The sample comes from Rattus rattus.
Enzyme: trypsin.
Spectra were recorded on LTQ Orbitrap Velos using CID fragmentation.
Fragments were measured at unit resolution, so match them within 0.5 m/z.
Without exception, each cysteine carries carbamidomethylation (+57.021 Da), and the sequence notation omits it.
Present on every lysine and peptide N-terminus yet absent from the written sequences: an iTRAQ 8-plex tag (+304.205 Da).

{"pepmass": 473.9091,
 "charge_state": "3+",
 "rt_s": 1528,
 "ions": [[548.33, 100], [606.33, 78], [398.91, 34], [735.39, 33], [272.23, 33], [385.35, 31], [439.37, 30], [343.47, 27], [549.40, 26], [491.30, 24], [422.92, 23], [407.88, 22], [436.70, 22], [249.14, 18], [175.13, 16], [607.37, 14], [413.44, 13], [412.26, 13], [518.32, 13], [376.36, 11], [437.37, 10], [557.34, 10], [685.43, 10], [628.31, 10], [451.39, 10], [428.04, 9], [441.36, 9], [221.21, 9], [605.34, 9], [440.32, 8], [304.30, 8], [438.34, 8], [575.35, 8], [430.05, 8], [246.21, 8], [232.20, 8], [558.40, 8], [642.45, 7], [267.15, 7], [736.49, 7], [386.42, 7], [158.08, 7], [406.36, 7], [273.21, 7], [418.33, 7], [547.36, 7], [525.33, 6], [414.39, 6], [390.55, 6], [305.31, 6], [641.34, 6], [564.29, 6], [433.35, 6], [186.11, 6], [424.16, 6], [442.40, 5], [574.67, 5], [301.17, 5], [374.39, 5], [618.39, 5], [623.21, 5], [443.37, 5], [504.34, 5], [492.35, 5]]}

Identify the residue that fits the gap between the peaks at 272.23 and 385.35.
The two peaks differ by 113.12; this matches leucine or isoleucine (L/I), residue mass 113.08.

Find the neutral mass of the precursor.
Mass (neutral) 1418.705 Da, computed as (m/z − 1.00728) × 3.

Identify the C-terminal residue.
That is arginine (R).

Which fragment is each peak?
175.13 [y1+ +R], 272.23 [y2+ +P], 385.35 [y3+ +I], 548.33 [y4+ +Y], 685.43 [y5+ +H], 343.47 [y5++], 407.88 [y6++ +E], 376.36 [b1+ +A], 491.30 [b2+ +D], 606.33 [b3+ +D], 735.39 [b4+ +E], 436.70 [b5++ +H], 518.32 [b6++ +Y], 158.08 [y1-NH3+], 398.91 [y6-H2O++], 386.42 [y3+ isotope], 492.35 [b2+ isotope], 549.40 [y4+ isotope], 607.37 [b3+ isotope], 736.49 [b4+ isotope]

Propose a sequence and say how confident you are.
ADDEHYIPR
Estimated confidence: 0.99